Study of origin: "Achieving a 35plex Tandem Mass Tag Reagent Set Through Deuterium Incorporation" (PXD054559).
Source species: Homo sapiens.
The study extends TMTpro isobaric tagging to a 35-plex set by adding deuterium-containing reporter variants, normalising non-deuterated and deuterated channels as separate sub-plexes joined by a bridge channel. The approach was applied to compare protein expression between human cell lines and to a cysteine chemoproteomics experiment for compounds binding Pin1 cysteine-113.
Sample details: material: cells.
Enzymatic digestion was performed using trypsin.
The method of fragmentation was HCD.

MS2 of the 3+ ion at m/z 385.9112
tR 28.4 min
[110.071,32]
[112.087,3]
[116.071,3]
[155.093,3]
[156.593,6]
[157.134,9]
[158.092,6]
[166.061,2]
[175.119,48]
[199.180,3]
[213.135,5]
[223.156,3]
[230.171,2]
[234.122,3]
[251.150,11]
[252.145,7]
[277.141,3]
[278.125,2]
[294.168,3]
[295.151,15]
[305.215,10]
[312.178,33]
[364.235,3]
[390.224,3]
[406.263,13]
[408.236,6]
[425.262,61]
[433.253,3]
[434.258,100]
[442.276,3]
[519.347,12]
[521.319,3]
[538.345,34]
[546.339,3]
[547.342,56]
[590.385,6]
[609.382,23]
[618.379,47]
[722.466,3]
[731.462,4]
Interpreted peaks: 175.119 (y1 +R), 312.178 (y2 +H), 156.593 (y2²⁺), 425.262 (y3 +L), 213.135 (y3²⁺), 538.345 (y4 +I), 609.382 (y5 +A), 722.466 (y6 +I), 434.258 (b1 +(+304.21)-E), 547.342 (b2 +I), 618.379 (b3 +A), 731.462 (b4 +I), 158.092 (y1-NH3), 294.168 (y2-H2O), 295.151 (y2-NH3), 408.236 (y3-NH3), 521.319 (y4-NH3), 406.263 (a1), 519.347 (a2), 590.385 (a3), 223.156 (int LH-CO), 251.150 (int LH), 364.235 (int ILH), 110.071 (H immonium), 112.087 (R-NH3 immonium), 305.215 (cleaved tag)
Match: (+304.21)-EIAILHR [90%]; or (+304.21)-EIALLHR [10%]
These differ only by I and L, which have the same mass.
Modified residues: a TMTpro tag on the N-terminus | Calculated monoisotopic mass: 1154.7096 Da | Share of listed intensity explained: 92% | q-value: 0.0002 | Observed mass: 1154.712 Da